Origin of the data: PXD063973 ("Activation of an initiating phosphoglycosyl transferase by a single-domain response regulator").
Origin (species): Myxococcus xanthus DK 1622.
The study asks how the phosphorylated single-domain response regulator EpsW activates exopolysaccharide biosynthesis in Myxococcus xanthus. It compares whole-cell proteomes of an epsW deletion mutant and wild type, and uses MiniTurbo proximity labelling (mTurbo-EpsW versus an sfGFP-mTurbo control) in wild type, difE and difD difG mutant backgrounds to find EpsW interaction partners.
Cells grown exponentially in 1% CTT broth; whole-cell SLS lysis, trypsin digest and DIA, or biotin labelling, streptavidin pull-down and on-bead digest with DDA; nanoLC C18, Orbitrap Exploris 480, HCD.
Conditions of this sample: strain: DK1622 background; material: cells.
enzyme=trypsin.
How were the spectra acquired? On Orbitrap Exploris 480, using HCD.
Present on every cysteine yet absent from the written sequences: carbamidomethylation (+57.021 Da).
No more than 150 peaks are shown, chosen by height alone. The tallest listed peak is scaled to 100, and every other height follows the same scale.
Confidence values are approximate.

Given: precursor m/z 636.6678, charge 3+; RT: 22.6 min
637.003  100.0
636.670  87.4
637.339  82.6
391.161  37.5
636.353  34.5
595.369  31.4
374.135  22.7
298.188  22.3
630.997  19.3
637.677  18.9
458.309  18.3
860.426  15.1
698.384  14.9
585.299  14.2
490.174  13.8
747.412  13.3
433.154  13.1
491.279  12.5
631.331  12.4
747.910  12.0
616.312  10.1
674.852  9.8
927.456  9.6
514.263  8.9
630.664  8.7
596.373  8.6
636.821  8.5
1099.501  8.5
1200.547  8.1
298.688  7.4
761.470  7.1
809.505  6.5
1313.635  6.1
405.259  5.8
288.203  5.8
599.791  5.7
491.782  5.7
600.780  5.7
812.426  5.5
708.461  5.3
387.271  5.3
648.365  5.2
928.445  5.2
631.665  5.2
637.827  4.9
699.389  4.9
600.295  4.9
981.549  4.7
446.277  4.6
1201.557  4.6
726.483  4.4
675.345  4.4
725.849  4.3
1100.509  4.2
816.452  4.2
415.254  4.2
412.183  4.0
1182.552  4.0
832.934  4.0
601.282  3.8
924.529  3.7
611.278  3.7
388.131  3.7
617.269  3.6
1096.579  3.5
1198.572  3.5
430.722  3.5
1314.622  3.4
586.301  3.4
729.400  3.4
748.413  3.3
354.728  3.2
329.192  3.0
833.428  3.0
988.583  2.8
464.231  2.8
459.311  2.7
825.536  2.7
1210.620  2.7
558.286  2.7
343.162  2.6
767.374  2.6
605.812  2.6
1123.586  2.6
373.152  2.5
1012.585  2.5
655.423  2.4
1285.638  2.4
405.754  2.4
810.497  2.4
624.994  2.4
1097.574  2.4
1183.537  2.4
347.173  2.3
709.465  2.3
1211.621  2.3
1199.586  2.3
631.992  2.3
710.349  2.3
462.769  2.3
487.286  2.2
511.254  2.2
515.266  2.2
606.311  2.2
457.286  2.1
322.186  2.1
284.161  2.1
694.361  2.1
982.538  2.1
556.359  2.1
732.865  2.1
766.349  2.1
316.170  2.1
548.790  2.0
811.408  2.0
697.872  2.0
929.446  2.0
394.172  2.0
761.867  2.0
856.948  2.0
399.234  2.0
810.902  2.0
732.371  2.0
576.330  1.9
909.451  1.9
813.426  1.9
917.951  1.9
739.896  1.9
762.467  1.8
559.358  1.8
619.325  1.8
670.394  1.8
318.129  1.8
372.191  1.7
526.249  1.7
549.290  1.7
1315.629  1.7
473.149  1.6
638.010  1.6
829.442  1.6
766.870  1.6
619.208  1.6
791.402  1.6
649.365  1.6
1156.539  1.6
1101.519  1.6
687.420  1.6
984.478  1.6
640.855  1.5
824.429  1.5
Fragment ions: 288.203 = y2; 387.271 = y3; 458.309 = y4; 595.369 = y5; 298.188 = y5(2+); 708.461 = y6; 354.728 = y6(2+); 809.505 = y7; 405.259 = y7(2+); 924.529 = y8; 462.769 = y8(2+); 981.549 = y9; 491.279 = y9(2+); 1096.579 = y10; 548.790 = y10(2+); 1210.620 = y11; 605.812 = y11(2+); 697.872 = y13(2+); 399.234 = b3; 514.263 = b4; 585.299 = b5; 698.384 = b6; 812.426 = b7; 927.456 = b8; 464.231 = b8(2+); 984.478 = b9; 1099.501 = b10; 1200.547 = b11; 600.780 = b11(2+); 1313.635 = b12; 725.849 = b13(2+); 810.902 = b15(2+); 909.451 = b8-H2O; 1182.552 = b11-H2O; 1183.537 = b11-NH3; 670.394 = a6; 1285.638 = a12; 630.664 = precursor-H2O(3+); 630.997 = precursor-NH3(3+); 636.670 = precursor(3+); 322.186 = int IHA; 343.162 = int LND; 298.688 = y5(2+)+i; 459.311 = y4+i; 491.782 = y9(2+)+i; 515.266 = b4+i; 549.290 = y10(2+)+i; 586.301 = b5+i; 596.373 = y5+i; 601.282 = b11(2+)+i; 606.311 = y11(2+)+i; 631.331 = precursor-NH3(3+)+i; 631.665 = precursor-NH3(3+)+2i; 637.003 = precursor(3+)+i; 637.339 = precursor(3+)+2i; 637.677 = precursor(3+)+3i; 699.389 = b6+i; 709.465 = y6+i; 811.408 = b15(2+)+i; 813.426 = b7+i; 1097.574 = y10+i; 1100.509 = b10+i; 1101.519 = b10+2i; 1201.557 = b11+i; 1211.621 = y11+i
Interpretation: RLEDALNDGDTIHAVIR (confidence 0.99)
Mods: none; Chemical formula: C80H134N26O28; Calculated monoisotopic mass: 1906.9861 Da; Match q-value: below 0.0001; Species: Myxococcus xanthus